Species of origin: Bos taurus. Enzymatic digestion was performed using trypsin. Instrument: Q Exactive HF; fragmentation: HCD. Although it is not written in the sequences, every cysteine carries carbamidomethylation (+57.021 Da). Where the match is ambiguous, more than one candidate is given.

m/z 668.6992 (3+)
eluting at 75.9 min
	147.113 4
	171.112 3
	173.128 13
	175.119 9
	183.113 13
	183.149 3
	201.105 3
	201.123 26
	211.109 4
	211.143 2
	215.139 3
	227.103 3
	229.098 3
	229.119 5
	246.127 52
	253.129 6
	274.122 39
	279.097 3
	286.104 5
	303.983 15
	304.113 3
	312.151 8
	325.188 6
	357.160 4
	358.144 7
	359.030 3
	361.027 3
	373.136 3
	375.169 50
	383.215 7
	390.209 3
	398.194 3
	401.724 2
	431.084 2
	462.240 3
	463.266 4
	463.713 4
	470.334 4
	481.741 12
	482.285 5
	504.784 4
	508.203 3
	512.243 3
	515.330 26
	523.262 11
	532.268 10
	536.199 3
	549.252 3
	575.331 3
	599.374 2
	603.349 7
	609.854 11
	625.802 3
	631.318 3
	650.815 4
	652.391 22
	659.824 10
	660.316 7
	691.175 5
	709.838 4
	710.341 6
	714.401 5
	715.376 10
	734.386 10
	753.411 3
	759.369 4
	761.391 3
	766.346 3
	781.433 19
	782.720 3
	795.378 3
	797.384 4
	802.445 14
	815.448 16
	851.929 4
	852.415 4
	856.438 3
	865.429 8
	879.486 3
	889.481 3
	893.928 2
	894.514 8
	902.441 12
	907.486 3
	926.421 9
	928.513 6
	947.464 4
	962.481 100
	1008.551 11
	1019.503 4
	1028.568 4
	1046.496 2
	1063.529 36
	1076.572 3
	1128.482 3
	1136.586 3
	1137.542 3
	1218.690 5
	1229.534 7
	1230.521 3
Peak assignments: y1 +K (147.113) | y4 +PLL (470.334) | y5 +E (599.374) | y6 +D (714.401) | y7 +T (815.448) | y9 +NV (1028.568) | y13^2+ (715.376) | b4 (325.188) | b5 +H (462.240) | b6 +I (575.331) | b8 +IN (802.445) | b9 +S (889.481) | b15-NH3^2+ (759.369)
Best match: GGPLHIINSSNVTDEPLLK (0.90)
Cleavages seen: 11 of 18
Source protein: Vacuolar protein sorting 13 homolog C (VPS13C, E1BPX1)
Precursor neutral mass: 2003.076 Da
Apparently also in the isolation window: CLTPMMSEVIR (2+), giving y1 (175.119) | b2 (274.122) | b3 (375.169) | y6 (734.386) | y7 (865.429) | y8 (962.481) | y9 (1063.529)